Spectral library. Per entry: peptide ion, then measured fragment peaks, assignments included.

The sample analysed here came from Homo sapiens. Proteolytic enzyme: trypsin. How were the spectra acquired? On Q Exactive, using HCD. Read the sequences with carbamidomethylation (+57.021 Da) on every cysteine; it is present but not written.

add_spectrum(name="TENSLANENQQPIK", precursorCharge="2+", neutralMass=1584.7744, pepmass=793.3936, peaks={101.071: (63, "imm. Q"), 102.055: (86, "imm. E"), 110.071: 165, 120.081: 66, 129.102: (350, "y1-H2O"), 130.086: (280, "y1-NH3"), 136.076: 235, 137.116: 263, 140.070: 141, 147.112: (505, "y1"), 168.065: 83, 174.086: (87, "NS-CO internal"), 183.149: (198, "PI-CO internal"), 185.091: 67, 202.081: (316, "NS internal"), 203.102: (713, "a2"), 204.134: 195, 211.144: (150, "PI internal"), 213.086: (64, "b2-H2O"), 226.081: (91, "EN-H2O internal"), 231.097: (948, "b2"), 244.092: (195, "EN internal"), 260.196: (171, "y2"), 283.143: 208, 297.156: (166, "NSL-H2O internal"), 313.114: 64, 315.165: (149, "NSL internal"), 319.161: 87, 345.139: (202, "b3"), 354.138: (63, "ENQ-H2O internal"), 357.249: (1000, "y3"), 372.150: (76, "ENQ internal"), 381.177: 77, 399.187: 59, 414.161: (350, "b4-H2O"), 432.171: (195, "b4"), 467.294: (151, "y4-H2O"), 468.281: (259, "y4-NH3"), 482.222: 176, 483.219: 189, 500.239: 91, 509.234: 62, 517.261: 63, 527.244: (88, "b5-H2O"), 647.248: 91, 651.347: 82, 672.774: 318, 678.394: 63, 699.857: 61, 710.493: 62, 714.680: 67, 718.324: 78, 727.409: (318, "y6"), 856.446: (210, "y7"), 970.491: (538, "y8"), 996.547: 61, 1024.493: (86, "y9-NH3"), 1041.525: (866, "y9"), 1043.506: 92, 1052.484: 69, 1154.603: (252, "y10"), 1241.637: (188, "y11"), 1355.679: (79, "y12"), 1356.680: (84, "y12 M+1")})
Match probability: 0.99

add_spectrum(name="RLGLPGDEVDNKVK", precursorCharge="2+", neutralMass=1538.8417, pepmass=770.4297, peaks={101.071: 147, 102.055: (87, "imm. E"), 129.102: (1000, "y1-H2O"), 130.086: (102, "y1-NH3"), 136.076: 66, 137.104: 144, 137.116: 480, 147.112: (174, "y1"), 155.127: 218, 172.156: 70, 181.097: 130, 183.149: 107, 200.139: 152, 209.092: 84, 215.138: 69, 226.118: 269, 226.164: 149, 228.134: 151, 229.118: (66, "EV internal"), 234.169: 91, 240.097: 116, 243.144: (85, "NK internal"), 246.181: (248, "y2"), 258.108: 130, 266.157: 100, 323.135: 210, 339.165: 120, 341.144: 124, 341.218: 100, 342.212: (78, "NKV internal"), 374.276: (82, "y3"), 412.301: (156, "a4"), 440.297: (588, "b4"), 488.318: (206, "y4"), 588.790: 123, 613.245: (75, "PGDEVD internal"), 628.830: 68, 639.330: (75, "b12-NH3++"), 683.876: 72, 688.366: (154, "b13-H2O++"), 688.866: (220, "b13-NH3++"), 697.372: (530, "b13++"), 701.873: 227, 709.395: (358, "b7"), 717.889: 114, 718.867: 93, 761.428: (106, "precursor-H2O++"), 761.915: (306, "precursor-NH3++"), 835.438: 153, 838.457: 295, 839.442: 101, 909.514: (114, "a9"), 924.483: 69, 937.505: (240, "b9"), 938.520: 132, 1035.524: 87, 1039.517: 132, 1040.540: 78, 1052.534: (593, "b10"), 1166.580: (258, "b11"), 1183.596: 107, 1294.670: (125, "b12"), 1295.661: 142, 1305.688: 138})
Match probability: 0.99

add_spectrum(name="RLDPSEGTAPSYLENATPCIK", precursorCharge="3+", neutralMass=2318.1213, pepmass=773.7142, peaks={102.055: (47, "imm. E"), 110.072: 261, 120.081: 156, 129.066: 49, 129.102: (149, "y1-H2O"), 130.087: (58, "y1-NH3"), 133.043: (359, "imm. C(cam)"), 136.076: (292, "imm. Y"), 137.116: 118, 147.113: (145, "y1"), 167.082: 60, 175.119: 71, 185.092: 58, 185.127: 74, 214.155: 45, 223.155: 58, 226.155: 171, 233.164: 52, 240.098: 69, 244.165: 1000, 251.150: 120, 258.089: 54, 258.113: 94, 260.197: (50, "y2"), 370.179: 165, 385.219: (182, "b3"), 387.211: 53, 397.279: 96, 404.196: 270, 439.198: 48, 462.243: 69, 480.256: 45, 490.241: 99, 508.251: 113, 517.279: (318, "y4"), 530.208: 44, 569.323: 49, 589.323: 147, 594.873: 46, 603.323: 48, 618.327: (70, "y5"), 621.337: 96, 689.365: (44, "y6"), 697.384: 64, 698.347: (53, "b6"), 750.912: 66, 763.927: 51, 764.412: 87, 765.408: 234, 775.363: 97, 803.409: (74, "y7"), 828.424: (251, "a8"), 838.399: (58, "b8-H2O"), 856.414: (65, "b8"), 899.455: 79, 927.480: 463, 932.450: (85, "y8"), 1040.578: 263, 1045.537: (44, "y9"), 1093.526: (64, "b11-H2O"), 1111.538: (61, "b11"), 1177.639: 123, 1274.593: (47, "b12"), 1290.737: 48})
Match probability: 0.99

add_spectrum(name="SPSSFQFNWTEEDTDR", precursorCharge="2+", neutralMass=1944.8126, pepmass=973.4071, peaks={101.071: (194, "imm. Q"), 102.055: (147, "imm. E"), 110.071: 177, 120.081: (700, "imm. F"), 129.102: 179, 137.116: 531, 147.113: 127, 155.127: 127, 157.061: 109, 157.096: (888, "a2"), 167.082: (111, "b2-H2O"), 169.133: 372, 175.118: (794, "y1"), 185.092: (1000, "b2"), 197.129: 150, 199.071: (114, "DT-H2O internal"), 199.107: 139, 207.112: 153, 217.081: (138, "DT internal"), 227.102: 124, 236.104: 115, 254.113: (644, "b3-H2O"), 260.196: 192, 272.123: (429, "b3"), 276.133: (172, "FQ internal"), 298.176: 129, 304.128: 140, 323.135: 395, 326.169: 745, 341.144: (553, "b4-H2O"), 359.155: (217, "b4"), 371.230: 186, 391.194: (628, "y3"), 478.230: (201, "a5"), 488.213: (224, "b5-H2O"), 506.218: (427, "b5"), 523.243: 134, 556.280: 174, 584.272: 152, 585.357: 356, 635.263: (446, "y5"), 740.420: 129, 764.302: (394, "y6"), 803.437: 423, 865.350: (643, "y7"), 895.744: 176, 1051.422: (487, "y8"), 1165.471: (734, "y9"), 1312.537: (677, "y10"), 1313.517: 483, 1440.583: 182, 1675.667: 152})
Match probability: 0.90